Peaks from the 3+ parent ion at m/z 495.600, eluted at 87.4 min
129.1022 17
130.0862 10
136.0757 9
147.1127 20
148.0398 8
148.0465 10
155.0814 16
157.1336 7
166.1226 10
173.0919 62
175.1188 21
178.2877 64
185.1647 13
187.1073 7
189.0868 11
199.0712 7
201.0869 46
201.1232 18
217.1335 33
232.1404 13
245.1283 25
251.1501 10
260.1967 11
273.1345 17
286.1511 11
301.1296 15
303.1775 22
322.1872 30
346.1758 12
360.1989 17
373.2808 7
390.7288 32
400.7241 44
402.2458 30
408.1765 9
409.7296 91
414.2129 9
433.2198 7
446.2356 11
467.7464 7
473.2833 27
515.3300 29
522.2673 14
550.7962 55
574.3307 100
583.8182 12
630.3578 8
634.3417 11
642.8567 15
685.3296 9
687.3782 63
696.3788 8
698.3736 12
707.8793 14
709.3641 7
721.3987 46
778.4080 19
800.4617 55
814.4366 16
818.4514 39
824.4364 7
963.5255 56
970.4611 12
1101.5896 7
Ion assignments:
* 175.1188 = y1
* 303.1775 = y2
* 402.2458 = y3
* 515.3300 = y4
* 630.3578 = y5
* 687.3782 = y6
* 800.4617 = y7
* 963.5255 = y8
* 550.7962 = y9++
* 642.8567 = y11++
* 201.0869 = b2
* 522.2673 = b5
* 685.3296 = b6
* 970.4611 = b9
* 286.1511 = y2-NH3
* 634.3417 = y11-NH3++
* 698.3736 = y12-H2O++
* 173.0919 = a2
* 322.1872 = AIH internal
* 414.2129 = IHY internal
* 136.0757 = Imm-Y
Call: AEAIHYIGDLVQR, 0.99
Elemental formula: C66H105N19O20 | Intensity explained: 40% | Bonds covered: 10 of 12 | Protein match: DNA-directed RNA polymerase subunit alpha (rpoA, P0A7Z6) | Stretches of unproven order: A1-E2, A3-I4

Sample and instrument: Organism: Escherichia coli. Conditions of this sample: run type: fraction series; strain: K12; material: affinity pull-down eluate from cell lysate; genotype: SPA-tagged rpoB; treatment: anti-FLAG pull-down, bait RpoB; extract: sulfo-SDA crosslinked tryptic peptides, peptide size exclusion fraction; fraction: SEC fraction 11. The digesting enzyme was trypsin. The instrument was Orbitrap Fusion Lumos.